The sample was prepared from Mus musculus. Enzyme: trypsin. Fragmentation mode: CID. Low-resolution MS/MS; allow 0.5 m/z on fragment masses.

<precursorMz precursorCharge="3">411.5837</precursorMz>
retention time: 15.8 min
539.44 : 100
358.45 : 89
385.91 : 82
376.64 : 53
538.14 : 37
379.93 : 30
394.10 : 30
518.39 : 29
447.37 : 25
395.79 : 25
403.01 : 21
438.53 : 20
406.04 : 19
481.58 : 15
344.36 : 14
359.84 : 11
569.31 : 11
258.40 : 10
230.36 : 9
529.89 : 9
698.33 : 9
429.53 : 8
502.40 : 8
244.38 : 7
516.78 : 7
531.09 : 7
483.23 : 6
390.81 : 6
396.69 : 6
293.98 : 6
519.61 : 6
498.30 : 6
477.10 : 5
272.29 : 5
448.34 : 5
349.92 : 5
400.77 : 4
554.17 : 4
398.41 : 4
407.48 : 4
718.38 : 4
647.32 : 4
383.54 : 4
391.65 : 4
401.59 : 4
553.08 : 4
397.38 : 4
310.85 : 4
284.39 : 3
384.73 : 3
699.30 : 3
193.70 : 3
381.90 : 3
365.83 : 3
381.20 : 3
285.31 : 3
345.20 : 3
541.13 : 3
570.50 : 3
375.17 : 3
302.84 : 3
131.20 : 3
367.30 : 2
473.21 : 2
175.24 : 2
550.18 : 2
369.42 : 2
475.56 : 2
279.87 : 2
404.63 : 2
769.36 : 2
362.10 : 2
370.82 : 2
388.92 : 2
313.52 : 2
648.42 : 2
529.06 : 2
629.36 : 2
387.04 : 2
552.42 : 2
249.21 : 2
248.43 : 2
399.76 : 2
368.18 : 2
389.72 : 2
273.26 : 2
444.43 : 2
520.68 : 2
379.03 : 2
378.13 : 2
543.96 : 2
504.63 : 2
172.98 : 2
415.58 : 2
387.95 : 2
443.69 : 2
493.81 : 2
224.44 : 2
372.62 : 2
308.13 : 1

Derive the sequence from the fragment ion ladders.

Precursor: m/z 411.5837; charge: 3+; neutral mass: 1231.729 Da.

Reading from the C-terminal end, the y series starts at water plus a proton (19.018):
y1 376.64: +357.62 = K(+229.16)
y2 447.37: +70.73 = A
y3 518.39: +71.02 = A
y4 647.32: +128.93 = E
y5 718.38: +71.06 = A
Remainder from the last y ion to MH+: 514.36 = perhaps E + R, or V + W, after taking off the terminal +229.16 (order unknown)

Result: [gap 514.36]AEAAK[+229.1629], incomplete where a mass is shown.

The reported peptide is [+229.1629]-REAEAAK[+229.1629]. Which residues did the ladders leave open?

514.36 = [+229.1629]-RE (calculated 514.307)
Total: 1231.729 Da calculated, 1231.729 Da from the precursor.

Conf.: confident
What each peak is:
y1 376.64
y2 447.37
y3 518.39
y4 647.32
y5 718.38
y5++ 359.84
b2++ 258.40
b5++ 394.10
b6++ 429.53
b3-NH3 569.31
b4++ or a1 358.45
prec-H2O+++ 406.04
y2 13C 448.34
b3-NH3 13C 570.50
y4 13C 648.42